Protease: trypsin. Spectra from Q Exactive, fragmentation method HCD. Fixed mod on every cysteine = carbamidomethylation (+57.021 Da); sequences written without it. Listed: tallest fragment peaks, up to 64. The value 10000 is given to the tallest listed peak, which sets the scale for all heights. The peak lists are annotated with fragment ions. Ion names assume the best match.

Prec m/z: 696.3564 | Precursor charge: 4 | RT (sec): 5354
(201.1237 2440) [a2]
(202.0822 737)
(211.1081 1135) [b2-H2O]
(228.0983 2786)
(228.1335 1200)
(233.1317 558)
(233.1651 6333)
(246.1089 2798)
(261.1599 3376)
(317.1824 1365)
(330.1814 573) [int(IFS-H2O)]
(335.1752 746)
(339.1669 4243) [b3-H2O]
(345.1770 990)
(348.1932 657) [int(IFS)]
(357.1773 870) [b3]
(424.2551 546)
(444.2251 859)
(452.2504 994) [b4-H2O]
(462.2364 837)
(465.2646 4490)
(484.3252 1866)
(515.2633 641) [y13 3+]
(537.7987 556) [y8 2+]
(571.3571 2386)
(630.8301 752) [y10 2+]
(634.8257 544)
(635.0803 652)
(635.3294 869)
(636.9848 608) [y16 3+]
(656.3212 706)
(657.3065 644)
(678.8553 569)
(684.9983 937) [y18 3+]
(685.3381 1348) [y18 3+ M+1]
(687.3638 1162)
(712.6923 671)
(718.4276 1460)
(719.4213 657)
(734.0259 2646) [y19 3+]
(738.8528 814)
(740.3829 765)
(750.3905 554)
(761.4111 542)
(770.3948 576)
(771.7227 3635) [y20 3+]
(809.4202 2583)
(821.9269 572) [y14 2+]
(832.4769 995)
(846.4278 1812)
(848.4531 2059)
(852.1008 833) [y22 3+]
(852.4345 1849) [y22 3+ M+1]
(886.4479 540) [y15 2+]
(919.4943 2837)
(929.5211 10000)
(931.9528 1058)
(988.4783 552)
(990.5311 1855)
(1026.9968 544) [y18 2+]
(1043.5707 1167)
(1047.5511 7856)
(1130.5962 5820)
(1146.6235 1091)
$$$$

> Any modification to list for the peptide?
Modified: yes (oxidation on M20).

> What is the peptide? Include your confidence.
EVQIIFSGHEVPGEGEHKIM(+15.99)NFIR
Reliability: 0.99

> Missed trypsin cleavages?
Number missed: 1, directly after K18.

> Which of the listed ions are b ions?
b3.

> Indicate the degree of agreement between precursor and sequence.
Calculated m/z 696.3550 implies an error of +2.0 ppm.